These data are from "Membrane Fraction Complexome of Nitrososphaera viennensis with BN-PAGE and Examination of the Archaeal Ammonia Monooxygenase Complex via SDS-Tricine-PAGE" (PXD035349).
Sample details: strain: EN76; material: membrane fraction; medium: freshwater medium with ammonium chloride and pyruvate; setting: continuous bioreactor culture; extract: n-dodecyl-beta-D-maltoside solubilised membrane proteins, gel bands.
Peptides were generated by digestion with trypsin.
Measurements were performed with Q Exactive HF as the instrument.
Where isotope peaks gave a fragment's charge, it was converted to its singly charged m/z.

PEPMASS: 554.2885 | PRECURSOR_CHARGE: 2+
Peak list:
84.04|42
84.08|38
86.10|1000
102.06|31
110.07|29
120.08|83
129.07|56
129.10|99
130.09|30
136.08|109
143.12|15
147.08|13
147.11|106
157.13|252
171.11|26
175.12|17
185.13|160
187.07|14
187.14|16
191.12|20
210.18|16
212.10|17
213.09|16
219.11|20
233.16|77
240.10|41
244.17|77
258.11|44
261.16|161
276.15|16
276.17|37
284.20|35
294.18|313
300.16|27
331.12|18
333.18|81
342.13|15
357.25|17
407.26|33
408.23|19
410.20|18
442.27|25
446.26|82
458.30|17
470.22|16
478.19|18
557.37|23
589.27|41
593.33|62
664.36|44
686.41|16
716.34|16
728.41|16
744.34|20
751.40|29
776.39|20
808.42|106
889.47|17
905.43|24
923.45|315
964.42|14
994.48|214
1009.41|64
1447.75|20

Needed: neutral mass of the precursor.
Neutral mass = 2 × (m/z − 1.00728) = 1106.562 Da.

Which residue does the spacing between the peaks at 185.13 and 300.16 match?
Measured gap 115.03 versus residue mass 115.03: a match to aspartate (D).

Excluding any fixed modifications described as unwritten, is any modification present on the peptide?
The answer is no.

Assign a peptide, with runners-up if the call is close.
IADGSAFLGEK
Certainty: secure, 99%
Runners-up: -

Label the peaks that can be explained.
147.11 (y1); 276.15 (y2); 333.18 (y3); 446.26 (y4); 593.33 (y5); 664.36 (y6); 751.40 (y7); 808.42 (y8); 923.45 (y9); 994.48 (y10); 185.13 (b2); 300.16 (b3); 129.10 (y1-H2O); 130.09 (y1-NH3); 905.43 (y9-H2O); 157.13 (a2); 143.12 (int. LG-CO); 171.11 (int. LG); 187.07 (int. AD); 191.12 (int. AF-CO); 219.11 (int. AF); 233.16 (int. FL-CO); 261.16 (int. FL); 331.12 (int. ADGS); 84.04 (immonium E-H2O); 84.08 (immonium K-NH3); 86.10 (immonium L/I); 102.06 (immonium E); 120.08 (immonium F)

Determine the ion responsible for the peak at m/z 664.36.
The peak at m/z 664.36 is assigned to y6, which represents the last 6 residues (AFLGEK), charge 1+.

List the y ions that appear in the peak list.
y1, y2, y3, y4, y5, y6, y7, y8, y9 and y10.

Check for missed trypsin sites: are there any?
Missed cleavages: none.

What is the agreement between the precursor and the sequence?
The m/z calculates to 554.2877, so the error is +1.5 ppm.